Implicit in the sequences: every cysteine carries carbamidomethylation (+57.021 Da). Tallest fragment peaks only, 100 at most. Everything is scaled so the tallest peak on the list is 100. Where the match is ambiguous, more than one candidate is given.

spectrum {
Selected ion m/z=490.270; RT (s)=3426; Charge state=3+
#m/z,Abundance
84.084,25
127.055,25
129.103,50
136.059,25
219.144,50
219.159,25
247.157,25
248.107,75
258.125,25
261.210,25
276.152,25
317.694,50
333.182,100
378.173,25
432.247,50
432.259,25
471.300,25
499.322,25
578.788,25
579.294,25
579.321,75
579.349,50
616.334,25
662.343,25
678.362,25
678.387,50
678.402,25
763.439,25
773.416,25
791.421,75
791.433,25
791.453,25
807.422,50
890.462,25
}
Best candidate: KIAWYEVFVGEK [99%]
Formula: C72H105N15O18; Organism: Helicobacter pylori; Neutral mass: 1467.788 Da; Order not shown by the fragments: K1-A3, W4-Y5, E11-K12
Assigned peaks: {"276.152": "y2 +EK", "333.182": "y3 +G", "432.247": "y4 +V", "579.321": "y5 +F", "678.387": "y6 +V", "807.422": "y7 +E", "578.788": "y9^2 +WY", "791.421": "b6", "890.462": "b7 +V", "129.103": "y1-H2O", "662.343": "y11-NH3^2", "258.125": "int. AW", "579.294": "y9^2 13C"}

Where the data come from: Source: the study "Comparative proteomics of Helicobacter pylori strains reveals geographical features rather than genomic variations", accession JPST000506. Experimental condition: organism: Helicobacter pylori. Digest: trypsin.